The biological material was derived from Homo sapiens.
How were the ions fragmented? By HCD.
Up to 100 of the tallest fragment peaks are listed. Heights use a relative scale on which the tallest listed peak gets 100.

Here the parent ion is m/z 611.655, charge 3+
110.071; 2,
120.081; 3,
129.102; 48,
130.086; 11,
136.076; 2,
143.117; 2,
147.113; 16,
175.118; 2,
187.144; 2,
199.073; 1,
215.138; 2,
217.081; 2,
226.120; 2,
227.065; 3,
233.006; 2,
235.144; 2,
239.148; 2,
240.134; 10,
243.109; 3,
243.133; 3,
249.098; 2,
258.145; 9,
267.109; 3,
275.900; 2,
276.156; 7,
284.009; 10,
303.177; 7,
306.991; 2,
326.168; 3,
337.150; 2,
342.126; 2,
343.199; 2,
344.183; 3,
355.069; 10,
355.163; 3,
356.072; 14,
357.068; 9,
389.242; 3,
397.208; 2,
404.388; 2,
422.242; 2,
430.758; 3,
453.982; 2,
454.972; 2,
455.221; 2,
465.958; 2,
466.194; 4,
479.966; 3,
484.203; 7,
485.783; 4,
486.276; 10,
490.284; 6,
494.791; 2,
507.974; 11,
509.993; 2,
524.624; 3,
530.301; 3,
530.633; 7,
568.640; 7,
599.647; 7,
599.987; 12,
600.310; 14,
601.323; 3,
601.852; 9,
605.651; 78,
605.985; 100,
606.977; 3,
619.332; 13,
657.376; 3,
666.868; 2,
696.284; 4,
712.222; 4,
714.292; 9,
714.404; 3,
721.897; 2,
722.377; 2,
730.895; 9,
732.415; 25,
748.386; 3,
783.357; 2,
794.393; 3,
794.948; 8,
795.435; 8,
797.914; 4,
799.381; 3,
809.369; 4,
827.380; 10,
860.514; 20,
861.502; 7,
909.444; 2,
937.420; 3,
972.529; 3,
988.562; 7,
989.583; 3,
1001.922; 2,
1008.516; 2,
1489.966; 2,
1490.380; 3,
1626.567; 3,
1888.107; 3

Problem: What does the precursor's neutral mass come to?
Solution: 1831.943 Da, where the mass equals 3 times (m/z − 1.00728).

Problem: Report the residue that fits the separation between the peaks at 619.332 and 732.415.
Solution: Delta = 113.083; match: leucine or isoleucine (L/I) (residue mass 113.084).

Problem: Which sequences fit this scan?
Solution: EDKEETIQKLETLEK, 0.99

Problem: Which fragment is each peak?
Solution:
- y1, 147.11
- y2, 276.16
- y3, 389.24
- y4, 490.28
- y5, 619.33
- y6, 732.42
- y7, 860.51
- y7++, 430.76
- y8, 988.56
- y8++, 494.79
- y10++, 601.85
- y12++, 730.90
- y13++, 794.95
- y13+++, 530.30
- y14+++, 568.64
- y1-H2O, 129.10
- y1-NH3, 130.09
- y2-H2O, 258.15
- y5-H2O, 601.32
- y6-H2O, 714.40
- y7-NH3++, 422.24
- y8-H2O++, 485.78
- y8-NH3++, 486.28
- y11-H2O++, 657.38
- y12-H2O++, 721.90
- y12-NH3++, 722.38
- b2-H2O, 227.07
- b3-H2O, 355.16
- b4-H2O, 484.20
- b6-H2O, 714.29
- b7-H2O, 827.38
- a2, 217.08
- p-H2O+++, 605.65
- p-NH3+++, 605.99
- internal TI-CO, 187.14
- internal TI, 215.14
- internal LE, 243.13
- internal TIQ, 343.20
- internal ETI, 344.18